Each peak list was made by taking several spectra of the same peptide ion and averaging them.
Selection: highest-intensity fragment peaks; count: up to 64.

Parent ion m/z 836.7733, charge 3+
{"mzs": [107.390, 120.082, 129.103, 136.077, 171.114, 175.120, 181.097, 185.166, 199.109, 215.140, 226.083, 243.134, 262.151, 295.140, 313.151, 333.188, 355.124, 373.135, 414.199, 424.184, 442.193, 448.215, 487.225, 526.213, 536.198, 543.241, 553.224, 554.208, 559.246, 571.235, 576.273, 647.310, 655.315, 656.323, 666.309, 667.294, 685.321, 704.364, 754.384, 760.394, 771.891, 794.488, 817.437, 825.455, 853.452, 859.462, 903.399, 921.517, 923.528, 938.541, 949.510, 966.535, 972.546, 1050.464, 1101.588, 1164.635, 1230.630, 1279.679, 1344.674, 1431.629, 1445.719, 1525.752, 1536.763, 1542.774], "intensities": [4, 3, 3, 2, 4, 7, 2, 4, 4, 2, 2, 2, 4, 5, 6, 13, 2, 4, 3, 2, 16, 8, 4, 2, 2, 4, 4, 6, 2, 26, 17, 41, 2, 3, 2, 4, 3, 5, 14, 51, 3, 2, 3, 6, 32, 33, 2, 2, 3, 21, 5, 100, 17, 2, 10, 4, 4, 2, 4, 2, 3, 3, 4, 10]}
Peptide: EGTR[+43.0058]PAVVIPTNEELVIAQDASR
Chance of being right: 0.99
Could also be: none in contention
Formula: C106H178N32O38; Matched intensity: 87%; Bond coverage: 18 of 22; Source protein: Acetate kinase (ackA, P0A6A3); Protein's organism: Escherichia coli; Order not shown by the fragments: E1-R4, P5-A6
Fragment ions: 966.54 b(9) | 760.39 y(7) | 647.31 y(6) | 859.46 y(8) | 853.45 b(8) | 571.24 internal PTNEE | 938.54 a(9) | 972.55 y(9) | 576.27 y(5) | 442.19 internal PTNE | 754.38 b(7) | 333.19 y(3) | 1101.59 y(10) | 1542.77 y(14) | 448.22 y(4) | 175.12 y(1) | 313.15 internal PTN | 825.46 a(8) | 295.14 internal PTN-H2O | 704.36 b(13)^2+ | 949.51 b(9)-NH3 | 373.14 internal NEE | 262.15 y(2) | 1344.67 y(12) | 1536.76 b(14) | 1230.63 y(11) | 487.23 b(4) | 1164.64 b(11) | 199.11 internal PT | 171.11 internal AV | 771.89 y(14)^2+ | 1445.72 y(13) | 1525.75 y(14)-NH3 | 215.14 internal EL-CO | 559.25 y(5)-NH3 | 243.13 internal EL | 181.10 internal PT-H2O | 655.32 b(6) | 355.12 internal NEE-H2O

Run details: Organism(s): Escherichia coli. Note that fragmentation was by HCD.